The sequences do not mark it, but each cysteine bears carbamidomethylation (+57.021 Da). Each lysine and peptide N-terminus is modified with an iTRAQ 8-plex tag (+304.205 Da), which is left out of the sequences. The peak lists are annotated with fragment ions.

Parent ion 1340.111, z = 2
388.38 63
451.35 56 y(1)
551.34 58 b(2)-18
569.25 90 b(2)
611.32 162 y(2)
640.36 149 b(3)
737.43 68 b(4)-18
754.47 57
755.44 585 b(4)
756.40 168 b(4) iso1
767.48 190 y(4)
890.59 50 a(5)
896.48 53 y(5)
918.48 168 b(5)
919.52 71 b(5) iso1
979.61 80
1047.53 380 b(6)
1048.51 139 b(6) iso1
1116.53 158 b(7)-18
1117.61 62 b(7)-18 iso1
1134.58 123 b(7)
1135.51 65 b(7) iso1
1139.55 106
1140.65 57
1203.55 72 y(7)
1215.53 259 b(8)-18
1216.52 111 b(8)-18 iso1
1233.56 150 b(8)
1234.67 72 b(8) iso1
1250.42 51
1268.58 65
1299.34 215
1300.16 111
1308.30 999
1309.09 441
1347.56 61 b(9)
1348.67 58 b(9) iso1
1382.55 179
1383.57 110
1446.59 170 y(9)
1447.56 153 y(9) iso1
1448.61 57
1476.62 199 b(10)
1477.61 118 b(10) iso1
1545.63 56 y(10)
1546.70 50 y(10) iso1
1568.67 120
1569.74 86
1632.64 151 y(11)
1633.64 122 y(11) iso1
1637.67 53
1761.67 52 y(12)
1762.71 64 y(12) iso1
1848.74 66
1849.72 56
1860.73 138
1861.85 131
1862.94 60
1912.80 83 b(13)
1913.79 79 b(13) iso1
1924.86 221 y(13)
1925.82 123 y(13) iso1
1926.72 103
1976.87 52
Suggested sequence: TYADYESVNECM[+15.9949]EGVCK, probability 99%
Elemental formula: C98[13C]14H175N27[15N]2O40S3; Bond coverage: 13 of 16; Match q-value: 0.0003; Observed mass: 2678.207 Da

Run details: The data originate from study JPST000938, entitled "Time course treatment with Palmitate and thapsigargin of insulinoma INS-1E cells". The sample originates from Rattus rattus. Recorded for this sample: material: INS-1E insulinoma cells; strain: INS-1E. Proteins were subjected to digestion with trypsin. These are CID spectra acquired on LTQ Orbitrap Velos. Expect fragment mass errors of up to 0.5 m/z.